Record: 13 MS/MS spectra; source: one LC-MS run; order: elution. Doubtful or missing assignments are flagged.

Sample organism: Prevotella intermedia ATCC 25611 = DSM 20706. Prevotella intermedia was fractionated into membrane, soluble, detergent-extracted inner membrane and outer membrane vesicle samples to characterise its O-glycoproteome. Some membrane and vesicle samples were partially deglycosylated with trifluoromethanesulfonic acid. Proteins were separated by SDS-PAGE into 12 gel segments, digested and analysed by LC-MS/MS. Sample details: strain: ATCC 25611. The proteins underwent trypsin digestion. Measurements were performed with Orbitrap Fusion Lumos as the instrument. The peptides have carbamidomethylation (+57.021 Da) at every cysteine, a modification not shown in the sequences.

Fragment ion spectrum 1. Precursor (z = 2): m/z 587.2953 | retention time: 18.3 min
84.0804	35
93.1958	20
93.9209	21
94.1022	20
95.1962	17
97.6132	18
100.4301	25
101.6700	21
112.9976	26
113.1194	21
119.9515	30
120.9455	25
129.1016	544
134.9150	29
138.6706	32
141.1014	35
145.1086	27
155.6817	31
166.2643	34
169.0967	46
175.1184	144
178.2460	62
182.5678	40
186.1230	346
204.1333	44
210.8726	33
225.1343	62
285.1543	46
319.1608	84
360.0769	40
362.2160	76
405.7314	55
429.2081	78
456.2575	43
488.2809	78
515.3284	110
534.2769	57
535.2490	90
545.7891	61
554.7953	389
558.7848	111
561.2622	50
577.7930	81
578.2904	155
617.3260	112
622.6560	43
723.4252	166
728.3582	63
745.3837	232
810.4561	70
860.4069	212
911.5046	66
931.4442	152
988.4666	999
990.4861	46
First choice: GKGADQEEAIR, almost certain, 99%
Elemental formula: C47H80N16O19 | Backbone bonds with an ion: 8 of 10
Assignments: 84.0804 [immonium K-NH3], 169.0967 [b2-NH3], 175.1184 [y1], 186.1230 [b2], 225.1343 [b3-H2O], 429.2081 [b5], 488.2809 [y4], 558.7848 [y10 2+], 578.2904 [precursor-H2O 2+], 617.3260 [y5], 728.3582 [y6-NH3], 745.3837 [y6], 860.4069 [y7], 931.4442 [y8], 988.4666 [y9]
Probable second peptide in the scan: GGM[Oxidation]TSHAAVVAR [z=2] - 515.3284 [y5], 723.4252 [y7], 810.4561 [y8], 911.5046 [y9]

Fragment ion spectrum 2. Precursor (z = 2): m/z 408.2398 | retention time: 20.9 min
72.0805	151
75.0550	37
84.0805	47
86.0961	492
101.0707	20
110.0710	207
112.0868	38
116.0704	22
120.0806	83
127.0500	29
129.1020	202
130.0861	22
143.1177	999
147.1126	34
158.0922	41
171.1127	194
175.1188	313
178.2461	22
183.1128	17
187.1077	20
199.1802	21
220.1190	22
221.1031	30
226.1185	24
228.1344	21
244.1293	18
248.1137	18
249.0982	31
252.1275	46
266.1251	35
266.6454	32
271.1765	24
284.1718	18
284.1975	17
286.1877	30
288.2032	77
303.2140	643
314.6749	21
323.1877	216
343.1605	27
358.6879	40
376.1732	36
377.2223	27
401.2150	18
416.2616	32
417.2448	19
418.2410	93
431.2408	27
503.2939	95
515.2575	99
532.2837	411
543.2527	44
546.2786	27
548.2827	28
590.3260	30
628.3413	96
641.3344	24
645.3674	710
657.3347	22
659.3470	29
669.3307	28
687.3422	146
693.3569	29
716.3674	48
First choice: GILNDKR, almost certain, 98%
Elemental formula: C34H62N12O11 | Backbone bonds with an ion: 5 of 6 | Protein: 1-deoxy-D-xylulose-5-phosphate synthase (dxs, A0A2A6EHL3)
Assignments: 84.0805 [immonium K-NH3], 86.0961 [immonium L/I], 112.0868 [immonium R-NH3], 143.1177 [a2], 158.0922 [y1-NH3], 171.1127 [b2], 175.1188 [y1], 228.1344 [LN internal], 244.1293 [DK internal], 266.6454 [y4 2+], 284.1975 [b3], 286.1877 [y2-NH3], 303.2140 [y2], 314.6749 [y5-NH3 2+], 323.1877 [y5 2+], 343.1605 [LND internal], 401.2150 [y3-NH3], 418.2410 [y3], 515.2575 [y4-NH3], 532.2837 [y4], 628.3413 [y5-NH3], 645.3674 [y5]

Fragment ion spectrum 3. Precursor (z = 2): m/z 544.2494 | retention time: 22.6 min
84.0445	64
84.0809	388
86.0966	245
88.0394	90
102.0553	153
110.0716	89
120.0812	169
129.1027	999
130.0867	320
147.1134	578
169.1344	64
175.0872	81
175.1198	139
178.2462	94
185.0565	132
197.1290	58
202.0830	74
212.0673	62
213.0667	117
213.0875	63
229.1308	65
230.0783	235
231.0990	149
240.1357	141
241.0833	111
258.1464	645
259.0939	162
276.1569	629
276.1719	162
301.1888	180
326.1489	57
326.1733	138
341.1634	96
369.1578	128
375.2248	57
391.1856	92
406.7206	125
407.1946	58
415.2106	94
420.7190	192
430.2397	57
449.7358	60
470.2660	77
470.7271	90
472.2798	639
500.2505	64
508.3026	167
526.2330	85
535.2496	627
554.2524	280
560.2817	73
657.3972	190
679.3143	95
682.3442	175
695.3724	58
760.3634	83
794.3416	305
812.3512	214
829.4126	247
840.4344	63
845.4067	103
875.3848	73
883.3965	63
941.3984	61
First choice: EEFKYDEK, almost certain, 99%
Elemental formula: C49H70N10O18 | Backbone bonds with an ion: 6 of 7
Assignments: 84.0445 [immonium E-H2O], 84.0809 [immonium K-NH3], 88.0394 [immonium D], 102.0553 [a1], 120.0812 [immonium F], 129.1027 [y1-H2O], 130.0867 [y1-NH3], 147.1134 [y1], 231.0990 [a2], 241.0833 [b2-H2O], 258.1464 [y2-H2O], 259.0939 [b2], 276.1569 [y2], 276.1719 [FK internal], 391.1856 [y3], 407.1946 [KYD internal], 415.2106 [y6 2+], 470.7271 [y7-H2O 2+], 535.2496 [precursor-H2O 2+], 554.2524 [y4], 679.3143 [b5-H2O], 682.3442 [y5], 794.3416 [b6-H2O], 812.3512 [b6], 829.4126 [y6], 941.3984 [b7]

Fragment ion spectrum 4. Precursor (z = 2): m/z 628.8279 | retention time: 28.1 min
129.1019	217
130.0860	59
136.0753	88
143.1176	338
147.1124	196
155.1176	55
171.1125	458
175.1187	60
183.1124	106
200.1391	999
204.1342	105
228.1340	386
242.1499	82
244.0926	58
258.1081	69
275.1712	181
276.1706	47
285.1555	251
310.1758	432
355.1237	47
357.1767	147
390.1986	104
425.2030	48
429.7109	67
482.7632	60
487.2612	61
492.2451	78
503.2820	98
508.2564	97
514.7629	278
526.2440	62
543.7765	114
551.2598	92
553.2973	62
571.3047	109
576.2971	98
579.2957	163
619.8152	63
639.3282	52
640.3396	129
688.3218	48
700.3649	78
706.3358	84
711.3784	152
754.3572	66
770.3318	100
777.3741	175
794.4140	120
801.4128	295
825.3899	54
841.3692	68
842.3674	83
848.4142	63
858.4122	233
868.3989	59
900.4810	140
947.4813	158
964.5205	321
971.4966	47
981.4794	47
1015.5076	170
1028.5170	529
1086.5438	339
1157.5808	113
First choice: VAADVTFKDYK, almost certain, 99%
Elemental formula: C58H89N13O18 | Backbone bonds with an ion: 10 of 10
Assignments: 129.1019 [y1-H2O], 130.0860 [y1-NH3], 136.0753 [immonium Y], 143.1176 [a2], 147.1124 [y1], 171.1125 [b2], 242.1499 [b3], 258.1081 [AAD internal], 310.1758 [y2], 357.1767 [b4], 425.2030 [y3], 492.2451 [TFKD internal], 508.2564 [y8 2+], 543.7765 [y9 2+], 553.2973 [y4], 579.2957 [y10 2+], 700.3649 [y5], 801.4128 [y6], 900.4810 [y7], 947.4813 [b9], 1015.5076 [y8], 1086.5438 [y9], 1157.5808 [y10]
Probable second peptide in the scan: NIGIM[Oxidation]AHIDAGK [z=2] - 204.1342 [y2], 228.1340 [b2], 275.1712 [y3], 285.1555 [b3], 390.1986 [y4], 503.2820 [y5], 640.3396 [y6], 711.3784 [y7], 858.4122 [y8], 971.4966 [y9], 981.4794 [b9], 1028.5170 [y10]

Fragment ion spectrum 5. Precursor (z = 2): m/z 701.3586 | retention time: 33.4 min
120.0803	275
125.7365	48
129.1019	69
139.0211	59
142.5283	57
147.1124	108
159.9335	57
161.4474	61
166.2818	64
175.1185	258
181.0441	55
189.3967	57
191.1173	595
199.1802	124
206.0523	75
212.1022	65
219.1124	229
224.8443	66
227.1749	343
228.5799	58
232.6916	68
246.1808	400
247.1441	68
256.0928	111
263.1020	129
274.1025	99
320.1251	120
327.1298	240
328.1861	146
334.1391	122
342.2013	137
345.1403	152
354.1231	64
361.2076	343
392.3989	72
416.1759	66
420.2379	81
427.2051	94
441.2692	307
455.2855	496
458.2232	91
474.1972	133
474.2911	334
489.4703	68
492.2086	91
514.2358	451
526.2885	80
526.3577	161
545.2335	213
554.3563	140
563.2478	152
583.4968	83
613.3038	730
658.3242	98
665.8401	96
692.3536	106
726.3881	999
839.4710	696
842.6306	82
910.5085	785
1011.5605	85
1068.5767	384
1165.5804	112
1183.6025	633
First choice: AFDGTAIIVSHDR, almost certain, 99%
Elemental formula: C61H96N18O20 | Backbone bonds with an ion: 11 of 12
Assignments: 120.0803 [immonium F], 175.1185 [y1], 191.1173 [a2], 199.1802 [II-CO internal], 219.1124 [b2], 227.1749 [II internal], 256.0928 [DGT-H2O internal], 263.1020 [FD internal], 274.1025 [DGT internal], 320.1251 [FDG internal], 334.1391 [b3], 345.1403 [DGTA internal], 420.2379 [y7 2+], 427.2051 [y3], 474.1972 [b5-H2O], 492.2086 [b5], 514.2358 [y4], 545.2335 [b6-H2O], 563.2478 [b6], 613.3038 [y5], 658.3242 [b7-H2O], 665.8401 [y12 2+], 692.3536 [precursor-H2O 2+], 726.3881 [y6], 839.4710 [y7], 910.5085 [y8], 1011.5605 [y9], 1068.5767 [y10], 1183.6025 [y11]

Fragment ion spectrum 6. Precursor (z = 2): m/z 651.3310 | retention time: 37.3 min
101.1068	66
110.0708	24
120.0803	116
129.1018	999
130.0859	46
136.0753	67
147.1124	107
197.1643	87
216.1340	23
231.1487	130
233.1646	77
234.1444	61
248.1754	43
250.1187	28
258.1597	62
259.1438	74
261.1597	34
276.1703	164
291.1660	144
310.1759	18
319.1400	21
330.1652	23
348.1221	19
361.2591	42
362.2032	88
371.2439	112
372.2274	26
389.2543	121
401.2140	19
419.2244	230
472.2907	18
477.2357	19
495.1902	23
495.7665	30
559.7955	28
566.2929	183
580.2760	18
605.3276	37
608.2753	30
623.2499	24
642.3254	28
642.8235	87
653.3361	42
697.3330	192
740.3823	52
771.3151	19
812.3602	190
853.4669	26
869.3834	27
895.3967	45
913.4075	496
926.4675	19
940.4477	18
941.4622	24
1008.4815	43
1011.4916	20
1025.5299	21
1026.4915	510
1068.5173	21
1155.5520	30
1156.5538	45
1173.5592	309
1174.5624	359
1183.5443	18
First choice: KFITDMFGAGSK, almost certain, 99%
Elemental formula: C59H92N14O17S | Backbone bonds with an ion: 11 of 11
Assignments: 101.1068 [a1], 120.0803 [immonium F], 129.1018 [y1-H2O], 130.0859 [y1-NH3], 147.1124 [y1], 216.1340 [y2-H2O], 233.1646 [FI-CO internal], 234.1444 [y2], 248.1754 [a2], 258.1597 [b2-H2O], 259.1438 [b2-NH3], 261.1597 [FI internal], 276.1703 [b2], 291.1660 [y3], 330.1652 [ITD internal], 348.1221 [TDM internal], 361.2591 [a3], 362.2032 [y4], 371.2439 [b3-H2O], 372.2274 [b3-NH3], 389.2543 [b3], 401.2140 [y5-H2O], 419.2244 [y5], 472.2907 [b4-H2O], 477.2357 [FITD internal], 495.1902 [TDMF internal], 566.2929 [y6], 605.3276 [b5], 642.3254 [precursor-H2O 2+], 642.8235 [precursor-NH3 2+], 697.3330 [y7], 812.3602 [y8], 895.3967 [y9-H2O], 913.4075 [y9], 1008.4815 [y10-H2O], 1011.4916 [b9], 1026.4915 [y10], 1068.5173 [b10], 1155.5520 [b11], 1173.5592 [y11], 1174.5624 [y11 iso1]

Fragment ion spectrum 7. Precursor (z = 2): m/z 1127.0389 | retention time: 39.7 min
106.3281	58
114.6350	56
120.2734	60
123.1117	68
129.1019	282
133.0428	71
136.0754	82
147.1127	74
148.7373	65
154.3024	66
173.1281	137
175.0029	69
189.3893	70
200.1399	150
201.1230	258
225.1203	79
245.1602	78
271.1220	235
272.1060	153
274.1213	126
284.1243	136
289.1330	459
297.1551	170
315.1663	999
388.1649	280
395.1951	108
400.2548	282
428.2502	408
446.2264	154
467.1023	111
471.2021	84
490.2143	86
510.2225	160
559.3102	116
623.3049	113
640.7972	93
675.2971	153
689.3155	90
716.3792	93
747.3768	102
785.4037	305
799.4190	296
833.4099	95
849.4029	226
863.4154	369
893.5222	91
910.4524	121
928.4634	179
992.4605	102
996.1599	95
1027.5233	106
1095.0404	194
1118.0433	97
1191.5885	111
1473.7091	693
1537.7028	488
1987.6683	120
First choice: TVNLCKPTDYVEPEIDMTK, highly likely, 90%
Elemental formula: C97H157N23O34S2 | Backbone bonds with an ion: 6 of 18 | Protein: Peptidase S9 (CTI18_06535, A0A2G8IC33)
Assignments: 129.1019 [y1-H2O], 133.0428 [immonium C(cam)], 136.0754 [immonium Y], 147.1127 [y1], 173.1281 [a2], 201.1230 [b2], 297.1551 [b3-H2O], 315.1663 [b3], 388.1649 [NLC internal], 400.2548 [a4], 428.2502 [b4], 716.3792 [b6], 833.4099 [y7], 1118.0433 [precursor-H2O 2+], 1537.7028 [y13]

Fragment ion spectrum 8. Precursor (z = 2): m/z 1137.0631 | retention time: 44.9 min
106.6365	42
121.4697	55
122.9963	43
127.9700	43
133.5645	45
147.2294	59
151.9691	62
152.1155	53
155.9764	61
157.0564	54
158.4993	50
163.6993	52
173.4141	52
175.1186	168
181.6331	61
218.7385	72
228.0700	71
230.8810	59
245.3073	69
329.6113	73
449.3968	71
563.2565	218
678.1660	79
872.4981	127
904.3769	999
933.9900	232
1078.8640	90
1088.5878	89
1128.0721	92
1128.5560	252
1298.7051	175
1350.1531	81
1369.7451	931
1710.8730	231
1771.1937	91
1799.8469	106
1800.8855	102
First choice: YNERPEDAPLSEGEIVWLR, highly likely, 90%
Elemental formula: C101H153N27O33 | Backbone bonds with an ion: 7 of 18
Assignments: 175.1186 [y1], 563.2565 [b4], 872.4981 [y7], 904.3769 [b7], 933.9900 [y16 2+], 1128.5560 [precursor-NH3 2+], 1298.7051 [y11], 1369.7451 [y12], 1710.8730 [y15], 1799.8469 [b16]

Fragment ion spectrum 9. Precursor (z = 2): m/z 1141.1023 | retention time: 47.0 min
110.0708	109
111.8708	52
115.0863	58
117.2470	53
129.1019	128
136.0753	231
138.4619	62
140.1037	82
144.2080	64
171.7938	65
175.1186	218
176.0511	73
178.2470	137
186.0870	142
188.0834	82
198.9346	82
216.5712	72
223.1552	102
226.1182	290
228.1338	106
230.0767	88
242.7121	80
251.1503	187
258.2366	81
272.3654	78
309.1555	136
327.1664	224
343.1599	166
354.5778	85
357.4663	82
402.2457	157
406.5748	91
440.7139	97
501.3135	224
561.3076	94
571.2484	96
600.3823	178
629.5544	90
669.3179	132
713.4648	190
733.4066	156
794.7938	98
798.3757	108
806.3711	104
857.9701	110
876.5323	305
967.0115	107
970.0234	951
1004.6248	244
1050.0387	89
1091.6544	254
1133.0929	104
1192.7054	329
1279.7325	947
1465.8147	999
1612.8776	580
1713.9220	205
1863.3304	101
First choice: INDPQTFWSTSKYLVVQVR, almost certain, 99%
Elemental formula: C105H161N27O30 | Backbone bonds with an ion: 15 of 18
Assignments: 136.0753 [immonium Y], 175.1186 [y1], 226.1182 [PQ internal], 228.1338 [b2], 230.0767 [ND internal], 309.1555 [PQT-H2O internal], 327.1664 [PQT internal], 343.1599 [b3], 402.2457 [y3], 501.3135 [y4], 600.3823 [y5], 669.3179 [b6], 713.4648 [y6], 733.4066 [y12 2+], 798.3757 [b7-H2O], 876.5323 [y7], 970.0234 [y16 2+], 1004.6248 [y8], 1091.6544 [y9], 1192.7054 [y10], 1279.7325 [y11], 1465.8147 [y12], 1612.8776 [y13], 1713.9220 [y14]

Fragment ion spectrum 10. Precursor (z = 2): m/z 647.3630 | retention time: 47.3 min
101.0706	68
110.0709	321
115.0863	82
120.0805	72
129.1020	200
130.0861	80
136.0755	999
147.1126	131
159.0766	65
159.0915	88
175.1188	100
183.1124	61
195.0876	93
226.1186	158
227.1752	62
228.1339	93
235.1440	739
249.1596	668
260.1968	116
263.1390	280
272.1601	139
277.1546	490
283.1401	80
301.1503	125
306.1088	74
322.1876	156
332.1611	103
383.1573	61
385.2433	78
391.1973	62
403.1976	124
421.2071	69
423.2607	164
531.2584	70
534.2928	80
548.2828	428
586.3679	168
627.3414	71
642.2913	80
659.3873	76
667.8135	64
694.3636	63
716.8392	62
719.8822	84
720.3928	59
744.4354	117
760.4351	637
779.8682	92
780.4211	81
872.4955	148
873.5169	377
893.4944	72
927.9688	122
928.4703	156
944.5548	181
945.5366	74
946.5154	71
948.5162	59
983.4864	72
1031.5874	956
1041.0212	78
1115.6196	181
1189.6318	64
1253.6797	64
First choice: YVSALIVPEFR, almost certain, 99%
Elemental formula: C62H96N14O16 | Backbone bonds with an ion: 7 of 10
Assignments: 120.0805 [immonium F], 136.0755 [immonium Y], 159.0766 [SA internal], 175.1188 [y1], 227.1752 [LI internal], 235.1440 [a2], 263.1390 [b2], 272.1601 [SAL internal], 322.1876 [y2], 332.1611 [b3-H2O], 385.2433 [SALI internal], 403.1976 [b4-H2O], 421.2071 [b4], 531.2584 [y4-NH3], 534.2928 [b5], 548.2828 [y4], 760.4351 [y6], 873.5169 [y7], 944.5548 [y8], 1031.5874 [y9]

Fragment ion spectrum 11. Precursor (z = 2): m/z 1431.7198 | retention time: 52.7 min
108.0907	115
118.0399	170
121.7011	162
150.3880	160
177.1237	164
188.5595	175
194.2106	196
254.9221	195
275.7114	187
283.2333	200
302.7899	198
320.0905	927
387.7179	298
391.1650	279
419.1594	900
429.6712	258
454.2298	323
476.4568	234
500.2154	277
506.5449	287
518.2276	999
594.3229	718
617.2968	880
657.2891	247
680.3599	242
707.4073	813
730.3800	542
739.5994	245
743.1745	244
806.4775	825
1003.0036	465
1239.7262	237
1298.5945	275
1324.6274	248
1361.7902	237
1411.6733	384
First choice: DGM[Oxidation]VVVLQPDGAQQM[Oxidation]QEVVVIGYGAVK, highly likely, 90%
Elemental formula: C124H204N32O41S2 | Backbone bonds with an ion: 9 of 26 | Protein: SusC/RagA family protein (CUC04_05475, A0A2G9IH26)
Assignments: 320.0905 [b3], 391.1650 [a4], 419.1594 [b4], 454.2298 [b5-CH4SO], 500.2154 [b5-H2O], 518.2276 [b5], 594.3229 [y6], 617.2968 [b6], 707.4073 [y7], 730.3800 [b7], 806.4775 [y8], 1003.0036 [y19 2+]

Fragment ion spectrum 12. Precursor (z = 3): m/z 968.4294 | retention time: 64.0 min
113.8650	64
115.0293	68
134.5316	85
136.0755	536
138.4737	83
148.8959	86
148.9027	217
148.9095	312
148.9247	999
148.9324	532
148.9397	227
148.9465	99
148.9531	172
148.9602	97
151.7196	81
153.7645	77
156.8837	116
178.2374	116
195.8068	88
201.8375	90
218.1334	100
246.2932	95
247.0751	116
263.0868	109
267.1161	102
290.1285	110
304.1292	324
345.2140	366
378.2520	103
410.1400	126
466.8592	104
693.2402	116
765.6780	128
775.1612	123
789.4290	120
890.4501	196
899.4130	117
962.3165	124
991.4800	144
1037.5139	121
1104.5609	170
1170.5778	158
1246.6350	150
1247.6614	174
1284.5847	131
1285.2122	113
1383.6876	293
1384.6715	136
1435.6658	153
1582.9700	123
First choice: GTYMDMMYMPDALHAAISLMEADPTK, highly likely, 90%
Elemental formula: C125H195N29O40S5 | Backbone bonds with an ion: 7 of 25
Assignments: 136.0755 [immonium Y], 304.1292 [b3-H2O], 345.2140 [y3], 410.1400 [YMD internal], 890.4501 [y17 2+], 991.4800 [y9], 1037.5139 [y19 2+], 1104.5609 [y10], 1246.6350 [y12], 1383.6876 [y13]

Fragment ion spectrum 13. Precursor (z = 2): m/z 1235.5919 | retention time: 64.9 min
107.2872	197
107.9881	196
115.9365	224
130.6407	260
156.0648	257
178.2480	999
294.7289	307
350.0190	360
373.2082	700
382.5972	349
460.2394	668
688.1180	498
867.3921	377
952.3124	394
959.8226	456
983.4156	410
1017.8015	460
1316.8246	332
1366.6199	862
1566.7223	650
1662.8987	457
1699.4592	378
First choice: VEANTEFISIAEAIDMFESPEK, about even, 60%
Assignments: 373.2082 [y3], 460.2394 [y4], 867.3921 [y7], 1366.6199 [y12], 1566.7223 [y14]